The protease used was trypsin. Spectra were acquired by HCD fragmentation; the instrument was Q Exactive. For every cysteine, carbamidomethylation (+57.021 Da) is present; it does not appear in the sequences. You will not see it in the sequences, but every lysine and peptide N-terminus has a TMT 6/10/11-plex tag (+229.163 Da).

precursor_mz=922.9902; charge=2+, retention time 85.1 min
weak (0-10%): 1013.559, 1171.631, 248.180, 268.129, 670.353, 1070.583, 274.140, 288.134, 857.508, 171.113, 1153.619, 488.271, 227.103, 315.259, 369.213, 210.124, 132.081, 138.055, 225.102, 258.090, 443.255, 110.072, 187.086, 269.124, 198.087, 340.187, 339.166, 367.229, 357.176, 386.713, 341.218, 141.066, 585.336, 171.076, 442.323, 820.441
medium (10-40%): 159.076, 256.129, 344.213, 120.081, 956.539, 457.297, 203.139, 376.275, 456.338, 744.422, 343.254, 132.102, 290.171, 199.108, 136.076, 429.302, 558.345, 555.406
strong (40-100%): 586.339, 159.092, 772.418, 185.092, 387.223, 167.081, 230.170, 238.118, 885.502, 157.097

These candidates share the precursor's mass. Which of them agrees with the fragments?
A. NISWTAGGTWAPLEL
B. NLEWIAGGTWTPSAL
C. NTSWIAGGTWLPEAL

Answer: B

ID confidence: 99%
Fragment ions:
586.339,b3
159.092,imm(W)
772.418,b4
185.092,int. PS
387.223,y4
167.081,int. PS-18
230.170,cleaved tag
238.118,int. PSA-18
885.502,b5
157.097,int. PS-28
159.076,int. GT
256.129,int. PSA
344.213,b1
956.539,b6
457.297,b2
203.139,y2
744.422,a4
132.102,y1
290.171,y3
199.108,int. TP
429.302,a2
558.345,a3
1013.559,b7
1171.631,b9
1070.583,b8
288.134,int. TW
857.508,a5
171.113,int. TP-28
1153.619,b9-18
488.271,y5
369.213,y4-18
357.176,int. TPSA
141.066,int. GT-18